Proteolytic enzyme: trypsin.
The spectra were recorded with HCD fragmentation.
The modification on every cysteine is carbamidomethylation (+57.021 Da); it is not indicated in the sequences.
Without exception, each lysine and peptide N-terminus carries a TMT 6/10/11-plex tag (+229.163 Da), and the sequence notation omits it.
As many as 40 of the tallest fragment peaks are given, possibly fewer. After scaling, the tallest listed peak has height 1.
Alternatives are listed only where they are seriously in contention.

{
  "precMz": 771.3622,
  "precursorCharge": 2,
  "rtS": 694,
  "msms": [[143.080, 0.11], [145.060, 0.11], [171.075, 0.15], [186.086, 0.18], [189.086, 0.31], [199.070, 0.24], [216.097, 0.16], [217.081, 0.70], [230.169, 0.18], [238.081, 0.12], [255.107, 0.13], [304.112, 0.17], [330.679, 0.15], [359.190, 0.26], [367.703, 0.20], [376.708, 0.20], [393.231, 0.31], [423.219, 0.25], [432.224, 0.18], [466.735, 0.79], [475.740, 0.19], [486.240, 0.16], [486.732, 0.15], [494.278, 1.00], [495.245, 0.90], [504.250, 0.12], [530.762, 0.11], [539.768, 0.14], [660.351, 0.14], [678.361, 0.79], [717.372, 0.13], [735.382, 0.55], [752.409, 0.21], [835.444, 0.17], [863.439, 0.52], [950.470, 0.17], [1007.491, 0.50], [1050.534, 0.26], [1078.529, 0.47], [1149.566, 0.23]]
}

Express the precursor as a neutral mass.
1540.710 Da, calculated as (m/z − 1.00728) × 2.

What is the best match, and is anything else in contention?
YTPSGQSGAAASES (0.99)

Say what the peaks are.
  143.080 int(AA)
  145.060 int(SG)
  186.086 int(GQ)
  216.097 int(QS)
  217.081 y2-H2O
  230.169 whole tag
  304.112 y3-H2O
  393.231 b1
  494.278 b2
  660.351 b4-H2O
  678.361 b4
  717.372 b5-H2O
  735.382 b5
  835.444 a6
  863.439 b6
  950.470 b7
  1007.491 b8
  1050.534 a9
  1078.529 b9
  1149.566 b10

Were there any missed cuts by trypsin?
No site was missed.

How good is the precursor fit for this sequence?
Against the calculated m/z of 771.3677, the error is -7.1 ppm.